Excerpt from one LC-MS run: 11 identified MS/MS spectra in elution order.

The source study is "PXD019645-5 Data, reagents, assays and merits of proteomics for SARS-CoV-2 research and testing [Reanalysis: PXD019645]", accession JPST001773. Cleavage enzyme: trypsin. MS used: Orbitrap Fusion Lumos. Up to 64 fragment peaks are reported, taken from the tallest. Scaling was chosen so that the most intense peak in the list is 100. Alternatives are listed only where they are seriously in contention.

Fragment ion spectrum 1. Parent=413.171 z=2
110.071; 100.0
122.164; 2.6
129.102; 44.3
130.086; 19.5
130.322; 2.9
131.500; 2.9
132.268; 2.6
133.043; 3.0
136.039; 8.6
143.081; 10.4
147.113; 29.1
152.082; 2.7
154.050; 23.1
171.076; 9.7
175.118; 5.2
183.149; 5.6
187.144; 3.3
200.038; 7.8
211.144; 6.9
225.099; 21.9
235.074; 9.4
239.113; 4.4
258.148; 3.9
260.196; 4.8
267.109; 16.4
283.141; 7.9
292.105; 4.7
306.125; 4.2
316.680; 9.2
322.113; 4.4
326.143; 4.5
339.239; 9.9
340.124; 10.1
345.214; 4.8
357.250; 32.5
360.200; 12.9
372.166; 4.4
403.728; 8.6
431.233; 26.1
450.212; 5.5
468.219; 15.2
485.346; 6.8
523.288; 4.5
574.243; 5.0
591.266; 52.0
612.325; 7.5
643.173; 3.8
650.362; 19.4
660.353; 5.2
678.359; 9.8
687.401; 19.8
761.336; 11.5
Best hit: SM(ox)C(cam)AGQR, very likely, 95%
Modified residues: oxidation on M2 and carbamidomethylation on C3; Formula: C29H52N12O12S2; Share of listed intensity explained: 19%; Observed mass: 824.327 Da
Assigned peaks: 133.04 -> imm(C(cam)), 171.08 -> b2-CH4SO, 175.12 -> y1, 235.07 -> b2, 360.20 -> y3, 431.23 -> y4, 574.24 -> y5-NH3, 591.27 -> y5
Likely co-fragmented peptide: HSDKPLK, charge 2, m/z 412.74; its peaks: 147.11 -> y1, 225.10 -> b2, 260.20 -> y2, 340.12 -> b3, 357.25 -> y3, 468.22 -> b4, 485.35 -> y4, 678.36 -> b6, 687.40 -> y6

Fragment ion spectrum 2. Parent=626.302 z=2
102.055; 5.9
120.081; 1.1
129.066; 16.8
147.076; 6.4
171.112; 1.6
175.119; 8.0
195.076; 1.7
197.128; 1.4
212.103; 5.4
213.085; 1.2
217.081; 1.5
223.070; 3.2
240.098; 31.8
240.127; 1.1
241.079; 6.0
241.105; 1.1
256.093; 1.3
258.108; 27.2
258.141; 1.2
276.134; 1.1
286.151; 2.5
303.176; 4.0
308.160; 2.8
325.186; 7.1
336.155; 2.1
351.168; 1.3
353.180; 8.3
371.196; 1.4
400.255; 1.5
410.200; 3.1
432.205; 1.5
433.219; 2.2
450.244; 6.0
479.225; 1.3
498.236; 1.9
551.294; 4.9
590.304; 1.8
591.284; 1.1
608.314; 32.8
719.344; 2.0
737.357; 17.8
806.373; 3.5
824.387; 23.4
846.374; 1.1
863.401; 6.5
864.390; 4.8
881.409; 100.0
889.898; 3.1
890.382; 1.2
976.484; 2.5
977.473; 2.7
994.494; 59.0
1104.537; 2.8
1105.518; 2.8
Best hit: EQIGSEGTFQR, near certain, 99%
Modified residues: none; Formula: C52H82N16O20; Share of listed intensity explained: 86%; Observed mass: 1250.589 Da
Assigned peaks: 102.06 -> a1, 120.08 -> imm(F), 171.11 -> internal IG, 175.12 -> y1, 217.08 -> internal SE, 240.10 -> b2-H2O, 241.08 -> b2-NH3, 258.11 -> b2, 276.13 -> internal FQ, 286.15 -> y2-NH3, 303.18 -> y2, 353.18 -> b3-H2O, 371.20 -> b3, 410.20 -> b4-H2O, 432.21 -> y8-H2O++, 433.22 -> y3-NH3, 450.24 -> y3, 551.29 -> y4, 590.30 -> y5-H2O, 591.28 -> y5-NH3, 608.31 -> y5, 719.34 -> y6-H2O, 737.36 -> y6, 806.37 -> y7-H2O, 824.39 -> y7, 863.40 -> y8-H2O, 864.39 -> y8-NH3, 881.41 -> y8, 976.48 -> y9-H2O, 977.47 -> y9-NH3, 994.49 -> y9, 1104.54 -> y10-H2O, 1105.52 -> y10-NH3

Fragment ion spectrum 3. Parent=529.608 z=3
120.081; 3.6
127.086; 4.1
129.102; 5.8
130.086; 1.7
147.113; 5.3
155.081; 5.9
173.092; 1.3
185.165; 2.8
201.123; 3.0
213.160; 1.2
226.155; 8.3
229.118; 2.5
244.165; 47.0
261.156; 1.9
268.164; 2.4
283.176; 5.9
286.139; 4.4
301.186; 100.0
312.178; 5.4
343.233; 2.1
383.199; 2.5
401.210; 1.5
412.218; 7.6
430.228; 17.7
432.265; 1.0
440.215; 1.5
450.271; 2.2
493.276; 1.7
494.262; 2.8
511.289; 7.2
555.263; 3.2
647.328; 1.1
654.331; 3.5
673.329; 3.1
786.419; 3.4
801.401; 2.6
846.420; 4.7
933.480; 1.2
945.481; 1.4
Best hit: KPMSASALFVQDHR, very likely, 90%
Modified residues: none; Formula: C69H111N21O20S; Share of listed intensity explained: 13%; Observed mass: 1585.802 Da
Assigned peaks: 120.08 -> imm(F), 226.16 -> b2, 312.18 -> y2, 401.21 -> y6++, 555.26 -> y4, 654.33 -> y5, 673.33 -> b7, 786.42 -> b8, 801.40 -> y6, 933.48 -> b9

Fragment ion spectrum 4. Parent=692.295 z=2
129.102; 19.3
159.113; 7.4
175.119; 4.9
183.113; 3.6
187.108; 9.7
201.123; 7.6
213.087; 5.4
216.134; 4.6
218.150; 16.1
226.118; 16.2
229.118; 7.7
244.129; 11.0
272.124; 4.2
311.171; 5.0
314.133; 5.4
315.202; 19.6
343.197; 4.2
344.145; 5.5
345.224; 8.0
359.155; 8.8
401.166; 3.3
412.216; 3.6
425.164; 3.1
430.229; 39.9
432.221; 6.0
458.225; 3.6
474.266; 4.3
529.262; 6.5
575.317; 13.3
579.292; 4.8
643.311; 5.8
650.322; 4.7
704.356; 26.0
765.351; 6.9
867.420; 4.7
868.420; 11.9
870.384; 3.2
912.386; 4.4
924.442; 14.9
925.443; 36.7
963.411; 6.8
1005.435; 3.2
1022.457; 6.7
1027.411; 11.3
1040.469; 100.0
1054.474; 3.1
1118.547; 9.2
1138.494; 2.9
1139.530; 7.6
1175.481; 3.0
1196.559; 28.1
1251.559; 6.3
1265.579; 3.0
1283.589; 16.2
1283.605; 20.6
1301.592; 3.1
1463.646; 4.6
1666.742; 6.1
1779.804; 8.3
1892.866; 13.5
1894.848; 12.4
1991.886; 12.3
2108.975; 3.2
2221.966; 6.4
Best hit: EGGIDM(ox)DAFQER, very likely, 90%
Modified residues: oxidation on M6; Formula: C56H86N16O23S; Share of listed intensity explained: 7%; Observed mass: 1382.575 Da
Assigned peaks: 175.12 -> y1, 432.22 -> y3, 579.29 -> y4, 650.32 -> y5, 765.35 -> y6, 912.39 -> y7, 963.41 -> y8-CH4SO, 1027.41 -> y8

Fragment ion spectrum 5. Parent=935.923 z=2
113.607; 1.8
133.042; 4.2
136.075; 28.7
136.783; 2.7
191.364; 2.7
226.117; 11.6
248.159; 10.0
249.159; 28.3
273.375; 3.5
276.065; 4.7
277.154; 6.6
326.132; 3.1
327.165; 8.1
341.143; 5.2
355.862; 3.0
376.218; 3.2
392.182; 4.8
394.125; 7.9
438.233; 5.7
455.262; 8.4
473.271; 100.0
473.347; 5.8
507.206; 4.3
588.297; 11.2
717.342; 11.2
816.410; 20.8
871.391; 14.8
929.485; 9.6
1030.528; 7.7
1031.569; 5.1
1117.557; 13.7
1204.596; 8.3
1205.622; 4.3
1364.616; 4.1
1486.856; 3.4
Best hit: LYDDC(cam)SSTIVEDPQTK, near certain, 99%
Modified residues: carbamidomethylation on C5; Formula: C78H123N19O32S; Share of listed intensity explained: 85%; Observed mass: 1869.831 Da
Assigned peaks: 133.04 -> imm(C(cam)), 136.08 -> imm(Y), 226.12 -> internal PQ, 248.16 -> y2, 249.16 -> a2, 276.07 -> internal DC(cam), 277.15 -> b2, 327.17 -> internal PQT, 341.14 -> internal DPQ, 376.22 -> y3, 392.18 -> b3, 394.13 -> internal YDD, 455.26 -> y4-H2O, 473.27 -> y4, 507.21 -> b4, 588.30 -> y5, 717.34 -> y6, 816.41 -> y7, 929.49 -> y8, 1030.53 -> y9, 1117.56 -> y10, 1204.60 -> y11, 1364.62 -> y12

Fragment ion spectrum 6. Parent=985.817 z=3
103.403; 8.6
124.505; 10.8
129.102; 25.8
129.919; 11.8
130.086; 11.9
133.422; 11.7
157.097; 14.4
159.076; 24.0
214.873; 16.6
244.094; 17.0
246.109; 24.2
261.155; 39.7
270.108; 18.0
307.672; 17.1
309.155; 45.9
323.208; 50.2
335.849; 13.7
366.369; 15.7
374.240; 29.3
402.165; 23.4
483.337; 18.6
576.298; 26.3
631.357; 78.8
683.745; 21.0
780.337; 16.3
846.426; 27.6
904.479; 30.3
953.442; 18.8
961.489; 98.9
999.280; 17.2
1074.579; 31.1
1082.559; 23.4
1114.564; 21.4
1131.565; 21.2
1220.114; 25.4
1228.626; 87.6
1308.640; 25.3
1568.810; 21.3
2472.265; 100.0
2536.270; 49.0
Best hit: TGSSSPPGGPPKPGSQLDSM(ox)LGSLQSDLNK, very likely, 90%
Modified residues: oxidation on M20; Formula: C123H203N35O47S; Share of listed intensity explained: 59%; Observed mass: 2954.429 Da
Assigned peaks: 129.10 -> y1-H2O, 130.09 -> y1-NH3, 159.08 -> b2, 246.11 -> b3, 261.16 -> y2, 309.16 -> internal PPGG, 323.21 -> internal PPK, 374.24 -> y3, 402.17 -> b5-H2O, 576.30 -> y5, 904.48 -> y8, 961.49 -> y9, 1074.58 -> y10, 1082.56 -> y21-CH4SO++, 1114.56 -> y21++, 1220.11 -> y24++, 1308.64 -> y12, 2472.27 -> y25-CH4SO, 2536.27 -> y25

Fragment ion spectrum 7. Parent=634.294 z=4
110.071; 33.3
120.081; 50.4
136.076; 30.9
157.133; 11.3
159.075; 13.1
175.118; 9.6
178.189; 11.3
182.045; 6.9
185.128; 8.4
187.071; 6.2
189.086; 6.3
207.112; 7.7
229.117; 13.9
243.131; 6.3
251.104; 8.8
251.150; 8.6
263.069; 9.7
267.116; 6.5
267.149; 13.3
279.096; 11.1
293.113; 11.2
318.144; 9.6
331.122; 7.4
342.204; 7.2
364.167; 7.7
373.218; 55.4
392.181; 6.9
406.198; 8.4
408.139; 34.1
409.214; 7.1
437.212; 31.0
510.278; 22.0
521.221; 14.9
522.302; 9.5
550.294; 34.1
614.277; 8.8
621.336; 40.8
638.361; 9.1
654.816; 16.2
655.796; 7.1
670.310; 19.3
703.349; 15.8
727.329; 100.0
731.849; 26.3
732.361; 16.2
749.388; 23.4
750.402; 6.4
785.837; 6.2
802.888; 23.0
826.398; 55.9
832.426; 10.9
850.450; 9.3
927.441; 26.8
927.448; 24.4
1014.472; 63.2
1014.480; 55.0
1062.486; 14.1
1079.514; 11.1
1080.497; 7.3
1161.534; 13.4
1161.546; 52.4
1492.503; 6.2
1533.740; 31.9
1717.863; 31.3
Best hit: DALHLAQTNDM(ox)FFSTVGC(cam)HPTR, near certain, 99%
Modified residues: oxidation on M11 and carbamidomethylation on C18; Formula: C108H164N32O35S2; Share of listed intensity explained: 61%; Observed mass: 2533.147 Da
Assigned peaks: 110.07 -> imm(H), 120.08 -> imm(F), 157.13 -> internal AL-CO, 159.08 -> a2, 175.12 -> y1, 185.13 -> internal AL, 187.07 -> b2, 189.09 -> internal ST, 251.15 -> internal LH, 263.07 -> internal DM(ox), 331.12 -> internal TND, 364.17 -> y6++, 373.22 -> y3, 437.21 -> b4, 510.28 -> y4, 522.30 -> a5, 550.29 -> b5, 621.34 -> b6, 654.82 -> y11++, 670.31 -> y5, 727.33 -> y6, 732.36 -> b7-NH3, 749.39 -> b7, 785.84 -> y13++, 826.40 -> y7, 832.43 -> b8-H2O, 850.45 -> b8, 927.45 -> y8, 1014.48 -> y9, 1062.49 -> b10-NH3, 1079.51 -> b10, 1161.55 -> y10

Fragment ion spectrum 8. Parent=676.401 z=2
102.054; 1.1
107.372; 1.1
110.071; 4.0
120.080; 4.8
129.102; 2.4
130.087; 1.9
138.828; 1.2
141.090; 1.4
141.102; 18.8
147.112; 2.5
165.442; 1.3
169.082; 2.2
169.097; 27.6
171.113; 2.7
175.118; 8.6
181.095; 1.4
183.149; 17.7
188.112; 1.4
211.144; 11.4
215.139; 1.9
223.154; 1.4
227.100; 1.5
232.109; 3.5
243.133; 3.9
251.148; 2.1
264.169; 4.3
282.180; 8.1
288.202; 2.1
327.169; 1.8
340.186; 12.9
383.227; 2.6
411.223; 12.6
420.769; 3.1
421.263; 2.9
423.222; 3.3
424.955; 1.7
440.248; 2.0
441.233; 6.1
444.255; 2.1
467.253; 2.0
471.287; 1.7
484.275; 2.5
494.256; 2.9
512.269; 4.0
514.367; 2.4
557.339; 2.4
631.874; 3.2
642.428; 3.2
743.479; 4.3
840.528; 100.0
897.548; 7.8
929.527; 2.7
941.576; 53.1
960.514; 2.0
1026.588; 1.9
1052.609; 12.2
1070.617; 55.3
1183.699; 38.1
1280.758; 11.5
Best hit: APLETPTQLLLR, near certain, 99%
Modified residues: none; Formula: C61H106N16O18; Share of listed intensity explained: 87%; Observed mass: 1350.787 Da
Assigned peaks: 102.05 -> imm(E), 141.10 -> a2, 169.10 -> b2, 175.12 -> y1, 183.15 -> internal PL-CO, 211.14 -> internal PL, 215.14 -> internal LE-CO, 243.13 -> internal LE, 264.17 -> b3-H2O, 282.18 -> b3, 288.20 -> y2, 340.19 -> internal PLE, 383.23 -> a4, 411.22 -> b4, 420.77 -> y7++, 440.25 -> internal PTQL, 441.23 -> internal PLET, 471.29 -> y8++, 484.28 -> a5, 494.26 -> b5-H2O, 512.27 -> b5, 514.37 -> y4, 631.87 -> y11-H2O++, 642.43 -> y5, 743.48 -> y6, 840.53 -> y7, 941.58 -> y8, 1052.61 -> y9-H2O, 1070.62 -> y9, 1183.70 -> y10, 1280.76 -> y11

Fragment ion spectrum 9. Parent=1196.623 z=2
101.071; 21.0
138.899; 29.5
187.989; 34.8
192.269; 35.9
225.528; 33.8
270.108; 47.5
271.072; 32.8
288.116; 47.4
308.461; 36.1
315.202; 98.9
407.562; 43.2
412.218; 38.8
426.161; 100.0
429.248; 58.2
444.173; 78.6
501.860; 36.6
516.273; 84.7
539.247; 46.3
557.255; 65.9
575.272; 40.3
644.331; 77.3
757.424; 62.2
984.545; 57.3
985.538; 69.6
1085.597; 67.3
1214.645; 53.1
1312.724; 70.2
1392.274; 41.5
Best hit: DTASSILTYQVQTGGIIQSNPAK, very likely, 90%
Modified residues: none; Formula: C103H170N28O37; Share of listed intensity explained: 61%; Observed mass: 2391.231 Da
Assigned peaks: 101.07 -> imm(Q), 270.11 -> b3-H2O, 288.12 -> b3, 315.20 -> y3, 412.22 -> y4-NH3, 429.25 -> y4, 444.17 -> b5-H2O, 516.27 -> y5, 557.26 -> b6-H2O, 575.27 -> b6, 644.33 -> y6, 757.42 -> y7, 984.55 -> y10, 1085.60 -> y11, 1312.72 -> y13

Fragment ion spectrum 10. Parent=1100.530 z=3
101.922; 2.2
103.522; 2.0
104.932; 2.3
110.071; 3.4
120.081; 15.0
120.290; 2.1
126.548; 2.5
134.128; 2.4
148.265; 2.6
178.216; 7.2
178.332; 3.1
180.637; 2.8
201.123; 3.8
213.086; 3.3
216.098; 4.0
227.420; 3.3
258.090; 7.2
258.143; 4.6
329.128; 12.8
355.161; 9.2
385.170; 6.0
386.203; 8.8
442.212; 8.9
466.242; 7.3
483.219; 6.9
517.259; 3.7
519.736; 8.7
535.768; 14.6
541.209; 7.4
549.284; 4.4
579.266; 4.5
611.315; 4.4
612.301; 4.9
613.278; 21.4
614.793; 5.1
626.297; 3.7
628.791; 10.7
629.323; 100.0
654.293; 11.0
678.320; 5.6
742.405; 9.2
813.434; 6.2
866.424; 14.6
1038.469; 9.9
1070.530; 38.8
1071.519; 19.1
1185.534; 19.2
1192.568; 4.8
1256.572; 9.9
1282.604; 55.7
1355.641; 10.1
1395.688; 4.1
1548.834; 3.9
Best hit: SQIHM(ox)PGVGDFAVSDISFLPDPC(cam)ALPEQQK, very likely, 90%
Modified residues: oxidation on M5 and carbamidomethylation on C23; Formula: C145H223N37O47S2; Share of listed intensity explained: 88%; Observed mass: 3298.568 Da
Assigned peaks: 110.07 -> imm(H), 120.08 -> imm(F), 201.12 -> internal IS, 213.09 -> internal PD, 216.10 -> b2, 258.09 -> internal PC(cam), 258.14 -> y2-NH3, 329.13 -> internal PC(cam)A, 355.16 -> internal PEQ, 386.20 -> y3-NH3, 442.21 -> internal PC(cam)AL, 466.24 -> b4, 483.22 -> internal PEQQ, 519.74 -> b10++, 535.77 -> y9++, 541.21 -> internal PDPC(cam)A, 611.32 -> y5-H2O, 612.30 -> y5-NH3, 613.28 -> b5, 628.79 -> b12++, 629.32 -> y5, 654.29 -> internal PDPC(cam)AL, 678.32 -> b13++, 742.41 -> y6, 813.43 -> y7, 866.42 -> b8, 1038.47 -> b10, 1070.53 -> y9, 1071.52 -> y29+++, 1185.53 -> b11, 1192.57 -> b12-CH4SO, 1256.57 -> b12, 1282.60 -> y11, 1355.64 -> b13, 1395.69 -> y12

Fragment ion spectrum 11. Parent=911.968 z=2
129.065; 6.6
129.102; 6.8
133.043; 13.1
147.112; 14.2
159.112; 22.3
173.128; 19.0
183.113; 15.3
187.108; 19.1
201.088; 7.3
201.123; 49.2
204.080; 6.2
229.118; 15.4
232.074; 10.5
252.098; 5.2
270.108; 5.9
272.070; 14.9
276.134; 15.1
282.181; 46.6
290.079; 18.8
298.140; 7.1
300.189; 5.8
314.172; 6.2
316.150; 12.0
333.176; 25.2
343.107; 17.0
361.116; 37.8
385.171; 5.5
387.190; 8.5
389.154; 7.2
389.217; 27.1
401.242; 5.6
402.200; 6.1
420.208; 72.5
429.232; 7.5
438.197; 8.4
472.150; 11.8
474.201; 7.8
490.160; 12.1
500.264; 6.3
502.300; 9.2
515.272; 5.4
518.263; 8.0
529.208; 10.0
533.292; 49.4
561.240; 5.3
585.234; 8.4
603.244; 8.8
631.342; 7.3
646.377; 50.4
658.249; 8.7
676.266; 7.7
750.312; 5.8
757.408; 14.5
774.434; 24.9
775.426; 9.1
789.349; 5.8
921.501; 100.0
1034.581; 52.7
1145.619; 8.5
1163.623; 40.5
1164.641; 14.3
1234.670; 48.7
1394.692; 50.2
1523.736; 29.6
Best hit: ISVEC(cam)AEIFQLLSGEK, near certain, 99%
Modified residues: carbamidomethylation on C5; Formula: C80H131N19O27S; Share of listed intensity explained: 87%; Observed mass: 1821.921 Da
Assigned peaks: 129.10 -> y1-H2O, 133.04 -> imm(C(cam)), 147.11 -> y1, 159.11 -> internal SV-CO, 173.13 -> a2, 183.11 -> b2-H2O, 187.11 -> internal SV, 201.09 -> internal AE, 201.12 -> b2, 204.08 -> internal C(cam)A-CO, 229.12 -> internal VE, 232.07 -> internal C(cam)A, 272.07 -> internal EC(cam)-H2O, 276.13 -> internal FQ, 282.18 -> b3-H2O, 290.08 -> internal EC(cam), 300.19 -> b3, 314.17 -> internal AEI, 316.15 -> y3-NH3, 333.18 -> y3, 343.11 -> internal EC(cam)A-H2O, 361.12 -> internal EC(cam)A, 387.19 -> internal LSGE, 389.22 -> internal IFQ, 401.24 -> a4, 402.20 -> y4-H2O, 420.21 -> y4, 429.23 -> b4, 474.20 -> internal C(cam)AEI, 490.16 -> internal EC(cam)AE, 502.30 -> internal IFQL, 518.26 -> internal EIFQ, 533.29 -> y5, 646.38 -> y6, 757.41 -> y7-NH3, 774.43 -> y7, 789.35 -> b7, 921.50 -> y8, 1034.58 -> y9, 1145.62 -> y10-H2O, 1163.62 -> y10, 1234.67 -> y11, 1394.69 -> y12, 1523.74 -> y13